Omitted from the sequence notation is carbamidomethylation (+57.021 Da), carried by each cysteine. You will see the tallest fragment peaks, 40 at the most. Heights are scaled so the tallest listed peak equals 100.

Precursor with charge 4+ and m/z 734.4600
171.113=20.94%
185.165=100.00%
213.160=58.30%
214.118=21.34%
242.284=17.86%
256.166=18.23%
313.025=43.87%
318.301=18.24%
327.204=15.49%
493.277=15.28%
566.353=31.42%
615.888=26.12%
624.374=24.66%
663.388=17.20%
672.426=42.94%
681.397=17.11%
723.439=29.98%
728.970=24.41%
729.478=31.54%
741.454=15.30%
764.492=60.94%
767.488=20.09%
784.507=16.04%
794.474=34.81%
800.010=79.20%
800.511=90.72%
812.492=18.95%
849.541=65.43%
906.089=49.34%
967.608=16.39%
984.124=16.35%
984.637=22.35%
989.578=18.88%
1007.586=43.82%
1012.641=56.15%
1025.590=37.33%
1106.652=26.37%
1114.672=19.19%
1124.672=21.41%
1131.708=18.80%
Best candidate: VLGGTLTVAVGGVLVAALLVFTVALLVRGR (secure)
PTMs: none
Chemical formula: C137H240N36O34
Precursor mass error: -1.7 ppm
Share of listed intensity explained: 89%
From protein: Leucine-rich repeat and fibronectin type-III domain-containing protein 4 (LRFN4, Q6PJG9)
Location: 513-542
Precursor neutral mass: 2933.811 Da
Stretches of unproven order: V1-L2, T5-V8, T22-V23, A24-R30
Peak identities:
171.113: LG internal
185.165: a2+
213.160: b2+
214.118: VGG internal
256.166: AAL internal
327.204: b4+
566.353: y10++
615.888: y11++
624.374: b7-H2O+
672.426: y12++
723.439: b8-H2O+
728.970: y13++
729.478: y13++ iso1
741.454: b8+
764.492: y14++
767.488: y7-NH3+
784.507: y7+
794.474: b9-H2O+
800.010: y15++
800.511: y15++ iso1
812.492: b9+
849.541: y16++
906.089: y17++
967.608: y9-NH3+
984.124: y19++
984.637: y9+
1007.586: b12-H2O+
1012.641: y20++
1025.590: b12+
1106.652: b13-H2O+
1114.672: y10-NH3+
1124.672: b13+
1131.708: y10+

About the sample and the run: The sample was taken from Homo sapiens. Fragmentation: HCD.